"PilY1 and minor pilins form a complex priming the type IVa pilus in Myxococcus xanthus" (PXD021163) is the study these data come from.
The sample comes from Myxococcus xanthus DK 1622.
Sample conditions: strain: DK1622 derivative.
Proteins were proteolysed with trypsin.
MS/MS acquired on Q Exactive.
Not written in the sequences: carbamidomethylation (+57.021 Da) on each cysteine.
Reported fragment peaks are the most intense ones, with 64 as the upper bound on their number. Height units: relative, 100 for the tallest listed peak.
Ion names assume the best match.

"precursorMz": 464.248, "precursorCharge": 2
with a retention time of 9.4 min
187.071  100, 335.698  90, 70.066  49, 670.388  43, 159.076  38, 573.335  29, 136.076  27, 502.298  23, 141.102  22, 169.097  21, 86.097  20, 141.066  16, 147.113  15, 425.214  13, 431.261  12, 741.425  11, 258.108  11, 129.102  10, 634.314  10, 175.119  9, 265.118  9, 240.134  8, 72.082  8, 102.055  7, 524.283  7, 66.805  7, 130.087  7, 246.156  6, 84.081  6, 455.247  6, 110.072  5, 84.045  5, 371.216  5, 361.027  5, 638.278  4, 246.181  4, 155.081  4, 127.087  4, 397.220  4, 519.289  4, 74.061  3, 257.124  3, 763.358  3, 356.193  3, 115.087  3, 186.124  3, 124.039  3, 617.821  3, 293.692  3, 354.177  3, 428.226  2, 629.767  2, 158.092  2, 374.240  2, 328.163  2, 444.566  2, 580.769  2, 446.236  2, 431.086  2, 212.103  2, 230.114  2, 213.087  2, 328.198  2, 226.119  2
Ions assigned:
- 147.113: y1
- 246.181: y2
- 374.240: y4
- 431.261: y5
- 502.298: y6
- 573.335: y7
- 670.388: y8
- 335.698: y8(2+)
- 741.425: y9
- 371.216: y9(2+)
- 187.071: b2
- 258.108: b3
- 129.102: y1-18
- 130.087: y1-17
- 159.076: a2
- 230.114: a3
- 455.247: parent-18(2+)
- 141.102: int. AP-28
- 169.097: int. AP
- 240.134: int. APA
- 257.124: int. AAGG
- 354.177: int. PAAGG
- 425.214: int. PAAGGA
- 70.066: immonium P
- 72.082: immonium V
- 84.045: immonium E-18
- 84.081: immonium K-17
- 102.055: immonium E
Possible sequences: {"GEAPAAGGAVK": "very high, 99%"}
Chemical formula: C39H66N12O14
Share of listed intensity explained: 75%
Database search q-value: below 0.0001
Protein: thioredoxin-dependent peroxiredoxin (MXAN_6624, Q1CXY1)
Position in protein: 154-164